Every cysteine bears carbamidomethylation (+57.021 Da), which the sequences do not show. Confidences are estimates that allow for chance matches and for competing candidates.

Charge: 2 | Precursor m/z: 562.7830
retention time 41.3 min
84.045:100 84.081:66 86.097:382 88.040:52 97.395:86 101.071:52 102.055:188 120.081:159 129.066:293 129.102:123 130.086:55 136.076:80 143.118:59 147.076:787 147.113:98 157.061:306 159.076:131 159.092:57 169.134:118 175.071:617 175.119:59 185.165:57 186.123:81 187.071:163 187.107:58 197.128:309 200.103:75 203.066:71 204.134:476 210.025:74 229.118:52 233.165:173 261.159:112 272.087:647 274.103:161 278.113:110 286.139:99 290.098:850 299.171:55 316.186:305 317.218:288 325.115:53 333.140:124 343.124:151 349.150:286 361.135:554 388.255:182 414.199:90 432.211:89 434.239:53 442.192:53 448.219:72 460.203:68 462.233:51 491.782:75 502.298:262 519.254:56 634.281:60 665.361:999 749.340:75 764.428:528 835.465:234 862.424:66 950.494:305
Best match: SSDAVYNALGK (99%)
Mods: none
Theoretical neutral mass: 1123.5510 Da
Precursor error: +0.4 ppm
Bonds covered: 9 of 10
Taxon: Porites lobata
Precursor neutral mass: 1123.551 Da
Fragment matches: 84.08: K-NH3 immonium; 86.10: L/I immonium; 88.04: D immonium; 129.10: y1-H2O; 130.09: y1-NH3; 136.08: Y immonium; 147.08: a2; 147.11: y1; 157.06: b2-H2O; 159.08: internal DA-CO; 175.07: b2; 186.12: y2-H2O; 187.07: internal DA; 187.11: y2-NH3; 203.07: internal SD; 204.13: y2; 272.09: b3-H2O; 274.10: internal SDA; 278.11: internal YN; 286.14: internal DAV; 290.10: b3; 299.17: internal NAL; 317.22: y3; 333.14: a4; 343.12: b4-H2O; 349.15: internal YNA; 361.14: b4; 388.26: y4; 432.21: a5; 442.19: b5-H2O; 448.22: internal AVYN; 460.20: b5; 462.23: internal YNAL; 502.30: y5; 665.36: y6; 764.43: y7; 835.47: y8; 950.49: y9

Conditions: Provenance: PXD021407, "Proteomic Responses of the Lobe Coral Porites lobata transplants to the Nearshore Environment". The biological source of the sample is Porites lobata. The sample: material: coral fragment; extract: host S9 post-mitochondrial protein fraction, tryptic digest. The peptides come from proteins digested with trypsin. Acquired on Q Exactive with HCD.